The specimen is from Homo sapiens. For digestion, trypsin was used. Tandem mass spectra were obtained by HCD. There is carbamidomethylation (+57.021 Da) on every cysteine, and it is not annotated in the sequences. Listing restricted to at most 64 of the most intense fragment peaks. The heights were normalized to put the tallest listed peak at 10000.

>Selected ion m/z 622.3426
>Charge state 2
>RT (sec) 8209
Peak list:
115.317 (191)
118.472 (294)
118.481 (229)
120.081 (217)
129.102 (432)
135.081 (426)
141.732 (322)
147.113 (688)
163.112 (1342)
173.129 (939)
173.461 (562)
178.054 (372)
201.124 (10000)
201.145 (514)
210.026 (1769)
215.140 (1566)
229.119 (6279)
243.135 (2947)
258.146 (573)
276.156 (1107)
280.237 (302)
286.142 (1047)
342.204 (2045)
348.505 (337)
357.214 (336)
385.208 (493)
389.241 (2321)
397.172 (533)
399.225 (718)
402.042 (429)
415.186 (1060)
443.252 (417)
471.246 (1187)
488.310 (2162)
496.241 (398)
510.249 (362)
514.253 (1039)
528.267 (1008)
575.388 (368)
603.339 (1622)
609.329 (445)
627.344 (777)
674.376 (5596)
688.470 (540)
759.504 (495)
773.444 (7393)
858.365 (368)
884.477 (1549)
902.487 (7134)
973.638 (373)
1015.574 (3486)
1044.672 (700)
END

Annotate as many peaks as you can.
y1 = 147.113 | y2 = 276.156 | y3 = 389.241 | y4 = 488.310 | y5 = 603.339 | y6 = 674.376 | y7 = 773.444 | y8 = 902.487 | y9 = 1015.574 | b2 = 229.119 | b3 = 342.204 | b4 = 471.246 | y1-18 = 129.102 | y2-18 = 258.146 | y8-18 = 884.477 | a2 = 201.124 | a4 = 443.252 | internal LE-28 = 215.140 | internal LE = 243.135 | internal VAD = 286.142 | internal VADV = 385.208 | internal ADVL = 399.225 | internal EVAD = 415.186

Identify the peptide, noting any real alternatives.
#1 DLLEVADVLEK (0.99)

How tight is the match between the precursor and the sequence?
-0.1 ppm, based on a calculated m/z of 622.3426.